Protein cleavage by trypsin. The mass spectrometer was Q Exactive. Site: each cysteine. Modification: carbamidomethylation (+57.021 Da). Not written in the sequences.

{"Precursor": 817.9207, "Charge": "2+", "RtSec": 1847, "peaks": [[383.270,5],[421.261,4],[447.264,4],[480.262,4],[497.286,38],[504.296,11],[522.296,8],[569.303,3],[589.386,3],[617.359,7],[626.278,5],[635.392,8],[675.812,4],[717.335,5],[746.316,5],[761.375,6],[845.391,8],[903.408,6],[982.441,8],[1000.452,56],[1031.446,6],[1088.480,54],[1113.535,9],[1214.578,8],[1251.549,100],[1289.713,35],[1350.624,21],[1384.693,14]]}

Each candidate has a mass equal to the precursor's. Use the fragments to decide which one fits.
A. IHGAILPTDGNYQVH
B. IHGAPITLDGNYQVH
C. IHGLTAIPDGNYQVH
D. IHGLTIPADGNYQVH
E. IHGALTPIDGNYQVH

D, that is, IHGLTIPADGNYQVH. Per candidate, the matched b and y ions number 3 for A, 3 for B, 7 for C, 10 for D and 3 for E.

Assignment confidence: secure, 99%
Interpreted peaks: y6 = 717.34 | y8 +AD = 903.41 | y9 +P = 1000.45 | y10 +I = 1113.54 | y11 +T = 1214.58 | y13 +GL = 1384.69 | y14²⁺ +H = 761.38 | b4 = 421.26 | b5 +T = 522.30 | b6 +I = 635.39 | y9-H2O = 982.44 | b5-H2O = 504.30